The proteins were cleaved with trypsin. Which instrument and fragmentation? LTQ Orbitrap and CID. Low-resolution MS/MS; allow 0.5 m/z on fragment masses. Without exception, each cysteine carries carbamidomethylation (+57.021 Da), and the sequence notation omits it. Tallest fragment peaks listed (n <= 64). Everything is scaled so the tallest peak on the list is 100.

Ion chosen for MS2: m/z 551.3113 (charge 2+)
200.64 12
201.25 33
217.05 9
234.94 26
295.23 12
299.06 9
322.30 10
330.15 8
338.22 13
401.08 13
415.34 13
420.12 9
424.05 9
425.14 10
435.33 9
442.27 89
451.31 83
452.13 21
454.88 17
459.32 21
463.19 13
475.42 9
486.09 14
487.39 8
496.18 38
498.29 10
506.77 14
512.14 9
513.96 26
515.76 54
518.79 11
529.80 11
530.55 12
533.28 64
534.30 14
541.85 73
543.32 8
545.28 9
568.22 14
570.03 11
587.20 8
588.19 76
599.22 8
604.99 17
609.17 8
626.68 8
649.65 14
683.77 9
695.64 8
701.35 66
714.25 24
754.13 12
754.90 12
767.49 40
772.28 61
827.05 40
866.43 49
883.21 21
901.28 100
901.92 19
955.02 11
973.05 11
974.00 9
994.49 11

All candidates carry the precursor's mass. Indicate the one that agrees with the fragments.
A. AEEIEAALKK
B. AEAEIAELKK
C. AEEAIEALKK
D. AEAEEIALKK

Chosen: C (AEEAIEALKK).

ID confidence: high, 99%
Peak labels:
b3: 330.15
b4: 401.08
y8²⁺: 451.31
y4: 459.32
b5-H2O: 496.18
b5: 513.96
y9²⁺: 515.76
parent-H2O²⁺: 541.85
y5: 588.19
y6: 701.35
b7: 714.25
y7: 772.28
b8: 827.05
y8: 901.28